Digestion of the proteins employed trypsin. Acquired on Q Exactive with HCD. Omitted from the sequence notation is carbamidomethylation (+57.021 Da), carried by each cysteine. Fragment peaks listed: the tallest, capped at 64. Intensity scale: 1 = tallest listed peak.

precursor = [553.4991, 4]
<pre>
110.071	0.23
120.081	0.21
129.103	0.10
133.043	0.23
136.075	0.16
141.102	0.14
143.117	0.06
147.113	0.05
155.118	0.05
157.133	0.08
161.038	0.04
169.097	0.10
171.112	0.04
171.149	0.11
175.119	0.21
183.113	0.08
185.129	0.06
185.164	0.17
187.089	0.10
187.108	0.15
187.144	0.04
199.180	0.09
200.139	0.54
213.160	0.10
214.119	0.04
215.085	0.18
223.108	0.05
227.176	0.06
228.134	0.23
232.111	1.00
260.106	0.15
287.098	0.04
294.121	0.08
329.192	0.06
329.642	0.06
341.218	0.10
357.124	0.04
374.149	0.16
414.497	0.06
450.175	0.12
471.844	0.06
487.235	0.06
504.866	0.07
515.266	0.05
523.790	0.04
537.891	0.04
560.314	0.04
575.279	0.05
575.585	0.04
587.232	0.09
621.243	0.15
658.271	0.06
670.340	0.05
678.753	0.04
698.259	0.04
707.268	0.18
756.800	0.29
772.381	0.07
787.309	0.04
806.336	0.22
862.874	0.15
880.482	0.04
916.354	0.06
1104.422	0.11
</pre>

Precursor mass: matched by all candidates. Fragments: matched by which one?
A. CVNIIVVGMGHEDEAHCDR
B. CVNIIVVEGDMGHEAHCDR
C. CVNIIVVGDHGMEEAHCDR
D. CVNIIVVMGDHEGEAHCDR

Choose C, CVNIIVVGDHGMEEAHCDR. b and y ions that find a matching peak: 19 for A, 18 for B, 23 for C and 18 for D.

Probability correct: 99%
Assigned peaks: {"y1": 175.119, "y3": 450.175, "y4": 587.232, "y4^2+": 294.121, "y5": 658.271, "y5^2+": 329.642, "y6": 787.309, "y7": 916.354, "y9": 1104.422, "y10^2+": 621.243, "y10^3+": 414.497, "y11^2+": 678.753, "y12^2+": 707.268, "y12^3+": 471.844, "y13^2+": 756.800, "y13^3+": 504.866, "y14^2+": 806.336, "y14^3+": 537.891, "y15^2+": 862.874, "y15^3+": 575.585, "b2": 260.106, "b3": 374.149, "b4": 487.235, "y12-H2O^2+": 698.259, "b3-NH3": 357.124, "a1": 133.043, "a2": 232.111, "int. IV-CO": 185.164, "int. II-CO": 199.180, "int. NI-CO": 200.139, "int. IV": 213.160, "int. VN": 214.119, "int. II": 227.176, "int. NI": 228.134, "int. NII": 341.218, "immonium H": 110.071}